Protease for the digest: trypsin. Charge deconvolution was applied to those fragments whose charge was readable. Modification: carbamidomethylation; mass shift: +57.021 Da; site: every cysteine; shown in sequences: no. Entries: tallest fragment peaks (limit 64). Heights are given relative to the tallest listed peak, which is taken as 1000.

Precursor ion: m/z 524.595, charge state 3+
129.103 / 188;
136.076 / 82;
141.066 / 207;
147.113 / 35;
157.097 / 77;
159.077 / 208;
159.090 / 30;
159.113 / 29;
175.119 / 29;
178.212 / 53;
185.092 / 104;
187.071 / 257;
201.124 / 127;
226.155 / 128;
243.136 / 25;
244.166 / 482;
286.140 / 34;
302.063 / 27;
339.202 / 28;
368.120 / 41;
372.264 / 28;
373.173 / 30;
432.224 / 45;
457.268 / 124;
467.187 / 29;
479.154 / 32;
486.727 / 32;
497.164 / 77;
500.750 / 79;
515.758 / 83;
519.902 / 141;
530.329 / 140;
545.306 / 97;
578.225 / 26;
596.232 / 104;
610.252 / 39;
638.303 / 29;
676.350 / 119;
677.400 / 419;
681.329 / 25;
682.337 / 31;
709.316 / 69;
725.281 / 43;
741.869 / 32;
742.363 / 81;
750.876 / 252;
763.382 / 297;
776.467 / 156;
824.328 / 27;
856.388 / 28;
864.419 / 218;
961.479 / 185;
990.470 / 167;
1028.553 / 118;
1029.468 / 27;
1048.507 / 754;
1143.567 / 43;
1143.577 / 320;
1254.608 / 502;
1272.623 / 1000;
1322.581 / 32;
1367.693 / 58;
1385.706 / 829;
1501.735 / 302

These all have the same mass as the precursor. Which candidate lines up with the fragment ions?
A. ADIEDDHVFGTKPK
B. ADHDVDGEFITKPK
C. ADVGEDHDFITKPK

A
Number of matched b and y ions: 14 for A, 6 for B and 7 for C.

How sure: secure
Annotation:
| m/z | ion |
|---|---|
| 129.103 | y(1)-H2O |
| 147.113 | y(1) |
| 159.077 | a(2) |
| 187.071 | b(2) |
| 226.155 | y(2)-H2O |
| 243.136 | int. IE |
| 244.166 | y(2) |
| 339.202 | y(6)^2 |
| 368.120 | int. DDH |
| 372.264 | y(3) |
| 457.268 | y(8)^2 |
| 467.187 | int. DDHV |
| 497.164 | int. EDDH |
| 530.329 | y(5) |
| 677.400 | y(6) |
| 741.869 | y(13)-H2O^2 |
| 742.363 | y(13)-NH3^2 |
| 750.876 | y(13)^2 |
| 776.467 | y(7) |
| 1028.553 | y(9) |
| 1143.577 | y(10) |
| 1254.608 | y(11)-H2O |
| 1272.623 | y(11) |
| 1367.693 | y(12)-H2O |
| 1385.706 | y(12) |